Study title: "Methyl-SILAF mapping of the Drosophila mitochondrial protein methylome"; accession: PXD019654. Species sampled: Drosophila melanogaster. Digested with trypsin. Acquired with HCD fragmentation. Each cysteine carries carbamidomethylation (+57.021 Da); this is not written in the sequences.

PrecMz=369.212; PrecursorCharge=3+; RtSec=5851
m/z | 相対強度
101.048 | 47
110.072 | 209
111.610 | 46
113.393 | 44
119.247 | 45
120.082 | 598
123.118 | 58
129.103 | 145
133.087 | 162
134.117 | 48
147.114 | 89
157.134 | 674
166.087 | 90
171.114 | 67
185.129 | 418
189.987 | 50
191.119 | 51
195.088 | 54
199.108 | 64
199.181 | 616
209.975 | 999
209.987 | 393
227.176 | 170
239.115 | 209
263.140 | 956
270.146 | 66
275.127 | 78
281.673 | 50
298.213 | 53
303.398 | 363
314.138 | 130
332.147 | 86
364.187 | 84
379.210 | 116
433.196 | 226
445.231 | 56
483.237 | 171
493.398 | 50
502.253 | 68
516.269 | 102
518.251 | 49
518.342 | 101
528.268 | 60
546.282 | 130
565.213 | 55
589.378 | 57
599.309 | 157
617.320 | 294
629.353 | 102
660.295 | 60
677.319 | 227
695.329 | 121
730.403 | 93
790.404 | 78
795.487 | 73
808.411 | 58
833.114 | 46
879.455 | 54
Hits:
#1 LLALGHHTPF, 0.99
Modifications: none
Theoretical neutral mass: 1104.6080 Da
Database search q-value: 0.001
Peptide ends: one end was not made by the enzyme
Peak identities: 110.072 Imm-H, 120.082 Imm-F, 166.087 y1, 199.181 a2, 227.176 b2, 263.140 y2, 298.213 b3, 332.147 internal GHH, 364.187 y3, 379.210 internal ALGH, 433.196 internal GHHT, 445.231 internal LGHH, 483.237 y4-H2O, 677.319 y6-H2O, 695.329 y6, 790.404 y7-H2O, 808.411 y7, 879.455 y8